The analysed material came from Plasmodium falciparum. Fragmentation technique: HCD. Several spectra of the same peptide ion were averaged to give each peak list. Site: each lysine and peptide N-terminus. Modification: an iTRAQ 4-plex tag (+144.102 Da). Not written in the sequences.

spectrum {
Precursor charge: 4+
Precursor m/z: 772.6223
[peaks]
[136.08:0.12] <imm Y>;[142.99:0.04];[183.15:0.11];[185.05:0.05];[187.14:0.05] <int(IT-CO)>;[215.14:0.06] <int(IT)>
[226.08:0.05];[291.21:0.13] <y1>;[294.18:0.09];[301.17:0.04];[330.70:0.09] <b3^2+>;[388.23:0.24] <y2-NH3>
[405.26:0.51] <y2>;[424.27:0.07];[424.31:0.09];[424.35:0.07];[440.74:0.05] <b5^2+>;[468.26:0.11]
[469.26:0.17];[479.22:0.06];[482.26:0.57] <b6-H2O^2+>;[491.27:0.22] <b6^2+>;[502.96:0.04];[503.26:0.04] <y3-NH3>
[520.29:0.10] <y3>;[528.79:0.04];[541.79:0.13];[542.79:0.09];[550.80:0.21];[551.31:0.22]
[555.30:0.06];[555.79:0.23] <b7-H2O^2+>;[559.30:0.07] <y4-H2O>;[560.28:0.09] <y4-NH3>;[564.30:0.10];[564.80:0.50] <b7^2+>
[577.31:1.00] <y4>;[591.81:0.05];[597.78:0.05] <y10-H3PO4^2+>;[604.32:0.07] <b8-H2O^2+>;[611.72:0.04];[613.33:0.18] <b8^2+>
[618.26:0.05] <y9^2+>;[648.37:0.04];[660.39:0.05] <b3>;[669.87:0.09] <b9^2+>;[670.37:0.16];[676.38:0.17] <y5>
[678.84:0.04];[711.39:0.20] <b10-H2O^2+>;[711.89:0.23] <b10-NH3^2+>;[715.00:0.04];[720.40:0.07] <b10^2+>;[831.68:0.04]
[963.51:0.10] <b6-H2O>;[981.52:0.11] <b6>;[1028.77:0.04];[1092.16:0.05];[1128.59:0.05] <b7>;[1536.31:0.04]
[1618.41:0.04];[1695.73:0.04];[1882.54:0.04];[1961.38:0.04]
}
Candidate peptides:
1) KNEYGTFPITINEGYS[+79.9663]DNVGDNK (confidence 0.70)
2) KNEYGTFPIT[+79.9663]INEGYSDNVGDNK (confidence 0.15)
3) KNEYGTFPITINEGY[+79.9663]SDNVGDNK (confidence 0.10)